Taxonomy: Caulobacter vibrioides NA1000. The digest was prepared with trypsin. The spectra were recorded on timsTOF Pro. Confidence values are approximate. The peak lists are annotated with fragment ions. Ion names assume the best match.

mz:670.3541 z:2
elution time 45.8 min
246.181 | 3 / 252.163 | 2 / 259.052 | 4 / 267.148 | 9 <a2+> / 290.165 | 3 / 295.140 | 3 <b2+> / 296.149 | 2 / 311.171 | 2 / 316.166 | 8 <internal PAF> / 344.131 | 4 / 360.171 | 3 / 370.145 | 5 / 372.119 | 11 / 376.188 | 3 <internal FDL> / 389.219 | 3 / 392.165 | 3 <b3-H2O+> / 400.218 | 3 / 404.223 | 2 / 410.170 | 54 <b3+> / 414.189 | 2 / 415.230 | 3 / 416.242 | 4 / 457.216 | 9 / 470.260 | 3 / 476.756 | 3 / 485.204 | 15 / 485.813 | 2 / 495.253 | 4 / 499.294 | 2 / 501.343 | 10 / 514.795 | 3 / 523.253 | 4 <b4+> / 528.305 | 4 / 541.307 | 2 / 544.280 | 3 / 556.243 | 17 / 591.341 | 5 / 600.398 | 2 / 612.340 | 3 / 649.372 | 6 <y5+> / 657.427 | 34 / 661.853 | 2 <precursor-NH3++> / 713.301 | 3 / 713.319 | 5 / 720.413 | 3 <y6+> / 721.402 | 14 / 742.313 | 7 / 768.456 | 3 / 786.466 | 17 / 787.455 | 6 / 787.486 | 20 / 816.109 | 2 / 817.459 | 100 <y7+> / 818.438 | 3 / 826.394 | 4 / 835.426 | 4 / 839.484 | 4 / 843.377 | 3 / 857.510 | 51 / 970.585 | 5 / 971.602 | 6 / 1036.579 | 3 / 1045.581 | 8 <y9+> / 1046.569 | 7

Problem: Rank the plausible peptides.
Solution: FFDLPAFVLDR (very high)

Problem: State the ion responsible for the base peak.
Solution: What appears at m/z 817.459 is y7+, namely the last 7 residues (PAFVLDR), charge 1+.

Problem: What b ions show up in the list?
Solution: b2, b3 and b4.

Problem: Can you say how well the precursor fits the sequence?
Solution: The theoretical m/z is 670.3559, which gives an error of -2.7 ppm.